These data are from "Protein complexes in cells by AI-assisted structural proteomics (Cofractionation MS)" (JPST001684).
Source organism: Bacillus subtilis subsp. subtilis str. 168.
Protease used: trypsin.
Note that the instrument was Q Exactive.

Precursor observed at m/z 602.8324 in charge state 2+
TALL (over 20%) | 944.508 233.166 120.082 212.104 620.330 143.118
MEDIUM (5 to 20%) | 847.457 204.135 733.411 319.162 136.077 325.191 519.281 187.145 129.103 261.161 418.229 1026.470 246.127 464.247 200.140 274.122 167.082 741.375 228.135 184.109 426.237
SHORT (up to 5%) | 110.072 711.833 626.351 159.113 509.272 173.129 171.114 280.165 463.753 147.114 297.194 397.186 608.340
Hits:
1. FIPNITTVN[Deamidated]GK (0.99)
Chemical formula: C55H89N13O17 | Monoisotopic mass: 1203.6499 Da | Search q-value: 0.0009 | From protein: Rqc2 homolog RqcH (rqcH, O34693) | Position in protein: 239-249 | Residues the ladder does not order: F1-I2
Identified fragments:
147.114 → y1
204.135 → y2
319.162 → y3
418.229 → y4
519.281 → y5
620.330 → y6
733.411 → y7
847.457 → y8
944.508 → y9
261.161 → b2
129.103 → y1-H2O
463.753 → y9-H2O 2+
464.247 → y9-NH3 2+
233.166 → a2
184.109 → int PN-CO
200.140 → int NI-CO
212.104 → int PN
228.135 → int NI
325.191 → int IPN
426.237 → int PNIT
626.351 → int PNITTV
120.082 → Imm-F